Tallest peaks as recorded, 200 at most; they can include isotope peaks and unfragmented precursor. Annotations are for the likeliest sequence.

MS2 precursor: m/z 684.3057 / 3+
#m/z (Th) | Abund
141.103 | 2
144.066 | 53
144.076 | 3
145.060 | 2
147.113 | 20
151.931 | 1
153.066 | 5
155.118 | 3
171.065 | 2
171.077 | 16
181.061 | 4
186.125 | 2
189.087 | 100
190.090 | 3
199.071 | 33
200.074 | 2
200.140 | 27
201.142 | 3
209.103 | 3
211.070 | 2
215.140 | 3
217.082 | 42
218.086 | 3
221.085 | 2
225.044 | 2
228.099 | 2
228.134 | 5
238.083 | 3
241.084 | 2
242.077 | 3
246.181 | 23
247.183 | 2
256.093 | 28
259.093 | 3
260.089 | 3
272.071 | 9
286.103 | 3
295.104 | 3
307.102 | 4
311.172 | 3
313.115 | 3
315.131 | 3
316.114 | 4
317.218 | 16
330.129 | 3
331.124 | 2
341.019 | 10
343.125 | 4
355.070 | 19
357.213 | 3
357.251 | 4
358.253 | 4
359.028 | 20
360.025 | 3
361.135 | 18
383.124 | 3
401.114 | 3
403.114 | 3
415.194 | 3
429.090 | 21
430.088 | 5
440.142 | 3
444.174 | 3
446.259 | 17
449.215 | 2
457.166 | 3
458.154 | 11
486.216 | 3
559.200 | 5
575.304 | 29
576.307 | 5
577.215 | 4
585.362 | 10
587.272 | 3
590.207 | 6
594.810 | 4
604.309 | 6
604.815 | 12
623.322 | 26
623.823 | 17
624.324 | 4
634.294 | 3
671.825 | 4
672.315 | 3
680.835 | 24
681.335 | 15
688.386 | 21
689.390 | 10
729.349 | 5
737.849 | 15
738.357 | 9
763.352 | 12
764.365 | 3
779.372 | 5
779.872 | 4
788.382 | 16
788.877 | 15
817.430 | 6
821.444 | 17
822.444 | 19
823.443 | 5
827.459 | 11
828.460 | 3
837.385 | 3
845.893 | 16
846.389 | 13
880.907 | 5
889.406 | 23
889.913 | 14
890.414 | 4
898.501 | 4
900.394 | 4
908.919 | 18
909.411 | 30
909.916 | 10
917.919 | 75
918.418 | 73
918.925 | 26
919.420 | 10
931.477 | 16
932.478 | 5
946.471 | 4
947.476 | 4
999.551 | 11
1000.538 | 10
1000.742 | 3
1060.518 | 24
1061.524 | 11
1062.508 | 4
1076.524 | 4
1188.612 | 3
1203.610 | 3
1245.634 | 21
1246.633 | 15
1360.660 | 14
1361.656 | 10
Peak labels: [(147.11, "y1"), (246.18, "y2"), (317.22, "y3"), (446.26, "y4"), (575.30, "y5"), (688.39, "y6"), (817.43, "y7"), (931.48, "y8"), (1060.52, "y9"), (1188.61, "y10"), (594.81, "y10^2+"), (1245.63, "y11"), (623.32, "y11^2+"), (1360.66, "y12"), (680.84, "y12^2+"), (737.85, "y13^2+"), (788.38, "y14^2+"), (845.89, "y15^2+"), (889.41, "y16^2+"), (917.92, "y17^2+"), (217.08, "b2"), (361.14, "b4"), (577.22, "b6"), (671.83, "y12-H2O^2+"), (672.32, "y12-NH3^2+"), (729.35, "y13-NH3^2+"), (779.37, "y14-H2O^2+"), (837.39, "y15-NH3^2+"), (908.92, "y17-H2O^2+"), (909.41, "y17-NH3^2+"), (199.07, "b2-H2O"), (256.09, "b3-H2O"), (343.13, "b4-H2O"), (458.15, "b5-H2O"), (559.20, "b6-H2O"), (189.09, "a2"), (145.06, "int GS"), (186.13, "int GK"), (241.08, "int EE-H2O"), (242.08, "int GSD-H2O"), (259.09, "int EE"), (260.09, "int GSD"), (313.12, "int DTN-H2O"), (330.13, "int EEA"), (331.12, "int DTN"), (415.19, "int NN[Deamidated]GK"), (190.09, "a2 isotope"), (200.07, "b2-H2O isotope"), (218.09, "b2 isotope"), (247.18, "y2 isotope"), (576.31, "y5 isotope"), (623.82, "y11^2+ isotope"), (624.32, "y11^2+ 2nd isotope"), (681.34, "y12^2+ isotope"), (689.39, "y6 isotope"), (738.36, "y13^2+ isotope"), (779.87, "y14-H2O^2+ isotope"), (788.88, "y14^2+ isotope"), (846.39, "y15^2+ isotope"), (889.91, "y16^2+ isotope"), (890.41, "y16^2+ 2nd isotope"), (909.92, "y17-NH3^2+ isotope"), (918.42, "y17^2+ isotope"), (918.93, "y17^2+ 2nd isotope"), (919.42, "y17^2+ 3rd isotope"), (932.48, "y8 isotope"), (1061.52, "y9 isotope"), (1246.63, "y11 isotope"), (1361.66, "y12 isotope")]
Sequences that fit:
1) DTGSDTNN[Deamidated]GKENEIEEAVK (confidence 99%)
Chemical formula: C81H131N23O39; Precursor error: -1.1 ppm; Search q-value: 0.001; Source protein: Sensor histidine kinase CheAY (cheAY, O25153)

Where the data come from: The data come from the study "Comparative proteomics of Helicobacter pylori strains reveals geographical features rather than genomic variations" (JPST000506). Sample conditions: organism: Helicobacter pylori. Digest: trypsin.